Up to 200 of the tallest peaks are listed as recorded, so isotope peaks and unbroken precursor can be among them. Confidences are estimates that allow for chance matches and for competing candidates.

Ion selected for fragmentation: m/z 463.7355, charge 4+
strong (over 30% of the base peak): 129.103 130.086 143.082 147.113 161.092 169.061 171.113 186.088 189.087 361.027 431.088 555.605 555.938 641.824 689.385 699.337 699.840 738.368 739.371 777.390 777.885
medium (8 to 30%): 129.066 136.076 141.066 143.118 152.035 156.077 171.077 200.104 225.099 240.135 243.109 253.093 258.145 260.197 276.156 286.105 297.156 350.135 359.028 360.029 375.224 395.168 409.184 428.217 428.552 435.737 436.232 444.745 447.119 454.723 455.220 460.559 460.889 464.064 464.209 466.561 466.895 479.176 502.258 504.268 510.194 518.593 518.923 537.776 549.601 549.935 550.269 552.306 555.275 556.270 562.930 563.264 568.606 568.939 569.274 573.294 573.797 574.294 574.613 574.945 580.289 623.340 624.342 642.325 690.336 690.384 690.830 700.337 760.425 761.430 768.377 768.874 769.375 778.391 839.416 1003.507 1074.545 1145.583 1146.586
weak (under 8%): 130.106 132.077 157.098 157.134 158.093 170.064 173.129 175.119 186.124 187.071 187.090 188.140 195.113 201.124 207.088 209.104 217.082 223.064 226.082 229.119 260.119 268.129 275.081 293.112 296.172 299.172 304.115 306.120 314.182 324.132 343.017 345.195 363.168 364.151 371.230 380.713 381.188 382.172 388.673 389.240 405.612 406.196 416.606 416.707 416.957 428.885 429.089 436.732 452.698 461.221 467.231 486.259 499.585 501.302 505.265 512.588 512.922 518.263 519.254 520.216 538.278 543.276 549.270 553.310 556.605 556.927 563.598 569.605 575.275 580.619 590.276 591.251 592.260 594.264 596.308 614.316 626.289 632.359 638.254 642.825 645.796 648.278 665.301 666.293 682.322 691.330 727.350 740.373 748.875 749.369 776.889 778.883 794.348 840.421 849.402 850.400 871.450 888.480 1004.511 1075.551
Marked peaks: 147.113 -> y1, 276.156 -> y2, 375.224 -> y3, 504.268 -> y4, 632.359 -> y5, 689.385 -> y6, 345.195 -> y6^2+, 760.425 -> y7, 380.713 -> y7^2+, 888.480 -> y8, 444.745 -> y8^2+, 1003.507 -> y9, 502.258 -> y9^2+, 1074.545 -> y10, 537.776 -> y10^2+, 1145.583 -> y11, 573.294 -> y11^2+, 641.824 -> y12^2+, 428.217 -> y12^3+, 699.337 -> y13^2+, 466.561 -> y13^3+, 748.875 -> y14^2+, 499.585 -> y14^3+, 777.390 -> y15^2+, 518.593 -> y15^3+, 580.289 -> y17^3+, 171.113 -> b2, 299.172 -> b3, 129.103 -> y1-H2O, 130.086 -> y1-NH3, 258.145 -> y2-H2O, 486.259 -> y4-H2O, 871.450 -> y8-NH3, 435.737 -> y8-H2O^2+, 436.232 -> y8-NH3^2+, 690.336 -> y13-H2O^2+, 690.830 -> y13-NH3^2+, 768.377 -> y15-H2O^2+, 381.188 -> b8-NH3^2+, 143.118 -> a2, 243.109 -> GQG internal, 324.132 -> N(deam)HA internal, 395.168 -> N(deam)HAA internal, 409.184 -> GVN(deam)H internal, 130.106 -> y1-H2O M+1, 428.552 -> y12^3+ M+1, 428.885 -> y12^3+ M+2, 436.732 -> y8-NH3^2+ M+1, 466.895 -> y13^3+ M+1, 467.231 -> y13^3+ M+2, 518.923 -> y15^3+ M+1, 519.254 -> y15^3+ M+2, 538.278 -> y10^2+ M+1, 573.797 -> y11^2+ M+1, 574.294 -> y11^2+ M+2, 580.619 -> y17^3+ M+1, 642.325 -> y12^2+ M+1, 642.825 -> y12^2+ M+2, 690.384 -> y6 M+1, 691.330 -> y13-NH3^2+ M+1, 699.840 -> y13^2+ M+1, 700.337 -> y13^2+ M+2, 761.430 -> y7 M+1, 768.874 -> y15-H2O^2+ M+1, 769.375 -> y15-H2O^2+ M+2, 777.885 -> y15^2+ M+1, 778.391 -> y15^2+ M+2, 1004.511 -> y9 M+1, 1075.551 -> y10 M+1, 1146.586 -> y11 M+1
Shortlist:
#1 LGQGVN(deam)HAADQAGKEVEK (95%)
Molecular formula: C77H126N24O29
Calculated monoisotopic mass: 1850.9123 Da
Precursor mass error: +0.3 ppm
Matched intensity: 43%
Taxon: Homo sapiens
Observed mass: 1850.913 Da

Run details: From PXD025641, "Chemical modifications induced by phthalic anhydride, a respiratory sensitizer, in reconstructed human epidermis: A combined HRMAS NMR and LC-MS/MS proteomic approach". Sampled organism(s): Homo sapiens. Sample details: material: reconstructed human epidermis. The digesting enzyme was trypsin. Instrument used: Q Exactive HF.